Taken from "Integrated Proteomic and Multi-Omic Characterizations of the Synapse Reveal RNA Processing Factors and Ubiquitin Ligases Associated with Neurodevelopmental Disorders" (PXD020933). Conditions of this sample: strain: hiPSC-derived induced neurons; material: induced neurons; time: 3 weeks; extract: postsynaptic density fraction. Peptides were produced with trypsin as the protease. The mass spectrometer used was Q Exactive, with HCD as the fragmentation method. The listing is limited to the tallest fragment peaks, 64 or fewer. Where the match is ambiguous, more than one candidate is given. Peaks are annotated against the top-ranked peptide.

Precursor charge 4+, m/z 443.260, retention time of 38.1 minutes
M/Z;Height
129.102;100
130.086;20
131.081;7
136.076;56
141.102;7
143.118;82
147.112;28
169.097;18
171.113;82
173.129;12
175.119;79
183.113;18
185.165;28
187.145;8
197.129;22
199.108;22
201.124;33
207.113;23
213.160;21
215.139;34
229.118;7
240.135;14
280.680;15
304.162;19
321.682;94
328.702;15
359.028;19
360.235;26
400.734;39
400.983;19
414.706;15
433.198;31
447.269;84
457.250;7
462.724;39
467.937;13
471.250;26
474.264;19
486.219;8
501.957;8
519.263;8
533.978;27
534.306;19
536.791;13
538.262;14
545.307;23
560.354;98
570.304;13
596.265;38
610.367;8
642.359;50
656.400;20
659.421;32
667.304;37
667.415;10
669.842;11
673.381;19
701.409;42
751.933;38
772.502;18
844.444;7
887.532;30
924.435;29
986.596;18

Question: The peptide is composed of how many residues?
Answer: Its length is 17 residues.

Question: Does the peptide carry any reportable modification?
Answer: None.

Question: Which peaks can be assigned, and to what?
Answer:
- a(2), 143.118
- b(2), 171.113
- y(1), 175.119
- y(5)(2+), 280.680
- y(3), 360.235
- y(15)(4+), 400.734
- y(15)(4+) isotope, 400.983
- y(4), 447.269
- y(13)(3+), 467.937
- int PTSAE, 486.219
- y(15)(3+), 533.978
- y(5), 560.354
- y(6), 659.421
- y(13)(2+), 701.409
- y(14)(2+), 751.933
- y(7), 772.502
- y(8), 887.532
- y(9), 986.596

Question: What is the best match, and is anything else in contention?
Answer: VAPTSAEKVDLVLSGKR (near certain, 99%)